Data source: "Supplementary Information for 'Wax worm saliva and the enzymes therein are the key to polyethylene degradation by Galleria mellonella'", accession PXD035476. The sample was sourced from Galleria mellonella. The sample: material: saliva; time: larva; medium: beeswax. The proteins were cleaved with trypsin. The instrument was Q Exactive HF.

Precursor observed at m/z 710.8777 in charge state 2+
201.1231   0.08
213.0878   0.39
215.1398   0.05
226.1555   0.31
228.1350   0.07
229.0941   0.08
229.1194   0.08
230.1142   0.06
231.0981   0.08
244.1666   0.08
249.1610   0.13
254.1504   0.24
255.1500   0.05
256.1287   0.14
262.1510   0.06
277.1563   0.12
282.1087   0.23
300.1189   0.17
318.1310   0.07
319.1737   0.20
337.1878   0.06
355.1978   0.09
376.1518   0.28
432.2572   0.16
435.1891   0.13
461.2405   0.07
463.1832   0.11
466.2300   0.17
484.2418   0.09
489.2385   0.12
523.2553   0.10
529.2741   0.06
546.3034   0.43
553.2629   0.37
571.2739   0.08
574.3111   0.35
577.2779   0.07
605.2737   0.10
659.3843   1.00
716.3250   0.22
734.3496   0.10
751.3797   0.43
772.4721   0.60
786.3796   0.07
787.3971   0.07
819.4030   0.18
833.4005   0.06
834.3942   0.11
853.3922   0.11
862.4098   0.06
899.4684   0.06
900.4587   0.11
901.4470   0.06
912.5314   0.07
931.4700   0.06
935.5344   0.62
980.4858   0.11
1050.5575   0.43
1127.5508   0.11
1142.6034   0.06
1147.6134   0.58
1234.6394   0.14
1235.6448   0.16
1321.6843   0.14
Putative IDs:
1) VSSPDYILNLGSR 99%
Mods: none; Formula: C62H101N17O21; Monoisotopic mass: 1419.7358 Da; Backbone bonds with an ion: 11 of 12; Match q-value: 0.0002; Source protein: Uncharacterized protein LOC113520269 (LOC113520269, A0ABM3MSH6); Position in protein: 148-160; Residues the ladder does not order: S12-R13
Labelled peaks: 213.0878 is internal-PD, 228.1350 is internal-LN, 249.1610 is internal-YI-CO, 256.1287 is b(3)-H2O, 262.1510 is y(2), 277.1563 is internal-YI, 282.1087 is internal-SPD-H2O, 300.1189 is internal-SPD, 319.1737 is y(3), 376.1518 is internal-PDY, 432.2572 is y(4), 463.1832 is internal-SPDY, 489.2385 is internal-PDYI, 529.2741 is y(5)-NH3, 546.3034 is y(5), 574.3111 is y(10)++, 659.3843 is y(6), 772.4721 is y(7), 935.5344 is y(8), 1050.5575 is y(9), 1147.6134 is y(10), 1234.6394 is y(11), 1235.6448 is y(11) M+1, 1321.6843 is y(12)